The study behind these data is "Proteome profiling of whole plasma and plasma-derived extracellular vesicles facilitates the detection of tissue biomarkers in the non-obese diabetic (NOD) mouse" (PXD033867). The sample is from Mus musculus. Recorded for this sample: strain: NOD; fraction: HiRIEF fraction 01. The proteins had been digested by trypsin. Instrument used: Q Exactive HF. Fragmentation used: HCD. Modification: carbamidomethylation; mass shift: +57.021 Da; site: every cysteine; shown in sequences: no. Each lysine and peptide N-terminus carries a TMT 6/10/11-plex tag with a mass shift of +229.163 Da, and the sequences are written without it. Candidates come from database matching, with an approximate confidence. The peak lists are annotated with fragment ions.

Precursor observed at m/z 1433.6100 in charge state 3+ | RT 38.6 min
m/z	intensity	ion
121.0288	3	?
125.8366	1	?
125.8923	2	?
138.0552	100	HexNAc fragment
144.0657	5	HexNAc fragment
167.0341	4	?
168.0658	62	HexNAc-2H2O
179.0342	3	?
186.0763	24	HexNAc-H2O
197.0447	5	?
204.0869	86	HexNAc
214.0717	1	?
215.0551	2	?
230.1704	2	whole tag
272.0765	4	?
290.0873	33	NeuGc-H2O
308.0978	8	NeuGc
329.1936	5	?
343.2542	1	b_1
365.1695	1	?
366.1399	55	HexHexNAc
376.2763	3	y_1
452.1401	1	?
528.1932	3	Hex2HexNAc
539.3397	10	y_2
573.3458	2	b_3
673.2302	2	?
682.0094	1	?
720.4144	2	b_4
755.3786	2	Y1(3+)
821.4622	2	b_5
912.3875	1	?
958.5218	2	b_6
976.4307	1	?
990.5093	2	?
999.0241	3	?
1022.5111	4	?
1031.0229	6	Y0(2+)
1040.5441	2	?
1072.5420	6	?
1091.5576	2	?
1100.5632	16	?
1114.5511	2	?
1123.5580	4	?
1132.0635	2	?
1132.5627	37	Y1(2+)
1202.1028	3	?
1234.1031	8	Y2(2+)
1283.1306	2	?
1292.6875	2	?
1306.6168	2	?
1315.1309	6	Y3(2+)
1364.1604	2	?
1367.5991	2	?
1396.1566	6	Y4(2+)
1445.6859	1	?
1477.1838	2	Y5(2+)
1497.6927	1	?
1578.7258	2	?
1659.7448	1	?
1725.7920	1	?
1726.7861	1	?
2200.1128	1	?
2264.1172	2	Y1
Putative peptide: LTEFTHN[+2236.7623]STM[+15.9949]DYK as its M+1 isotope, probable, 90%
Modifications: an N-glycan of composition HexNAc4Hex5NeuGc2 on N7 and oxidation on M10
Calculated mass: 4296.7913 Da
Backbone bonds with an ion: 7 of 12
Taxon: Mus musculus
Measured neutral mass: 4297.808 Da (M+1 peak)